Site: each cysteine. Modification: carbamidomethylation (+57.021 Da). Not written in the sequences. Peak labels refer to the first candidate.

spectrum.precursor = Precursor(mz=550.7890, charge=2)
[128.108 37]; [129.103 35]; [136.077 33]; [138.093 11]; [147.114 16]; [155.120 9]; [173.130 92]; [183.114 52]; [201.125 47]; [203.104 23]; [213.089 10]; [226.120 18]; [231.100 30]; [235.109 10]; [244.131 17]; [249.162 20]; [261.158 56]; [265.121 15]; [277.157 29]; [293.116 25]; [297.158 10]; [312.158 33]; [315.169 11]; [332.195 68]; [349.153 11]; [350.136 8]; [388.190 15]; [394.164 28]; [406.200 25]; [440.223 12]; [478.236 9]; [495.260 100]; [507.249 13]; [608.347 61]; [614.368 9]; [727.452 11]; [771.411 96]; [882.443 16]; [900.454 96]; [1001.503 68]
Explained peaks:
129.103,y1-H2O
136.077,Y immonium
147.114,y1
173.130,a2
183.114,b2-H2O
201.125,b2
203.104,internal TE-CO
213.089,internal TE-H2O
231.100,internal TE
235.109,internal YA
244.131,y2-NH3
249.162,internal YL-CO
261.158,y2
265.121,internal EY-CO
277.157,internal YL
293.116,internal EY
312.158,b3-H2O
315.169,y3-NH3
332.195,y3
349.153,internal YAN
388.190,internal EYL-H2O
394.164,internal TEY
406.200,internal EYL
440.223,internal YLY
478.236,y4-NH3
495.260,y4
507.249,internal TEYL
608.347,y5
771.411,y6
882.443,y7-H2O
900.454,y7
1001.503,y8
Leading candidate: VTEYLYANK [99%]
Mods: none | Calculated mass: 1099.5550 Da | Matched intensity: 91% | Source protein: NAD-dependent malic enzyme, mitochondrial (ME2, P23368) | Organism: Homo sapiens | Stretches of unproven order: none

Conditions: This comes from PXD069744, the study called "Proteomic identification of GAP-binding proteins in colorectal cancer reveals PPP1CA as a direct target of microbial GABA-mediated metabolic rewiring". Organism(s): Homo sapiens. Sample conditions: strain: RKO; material: cell lysate; health: colorectal cancer; treatment: glyceraldehyde 3-phosphate. Cleaved with trypsin. Fragmentation was carried out by HCD, with Orbitrap Fusion Lumos as the instrument.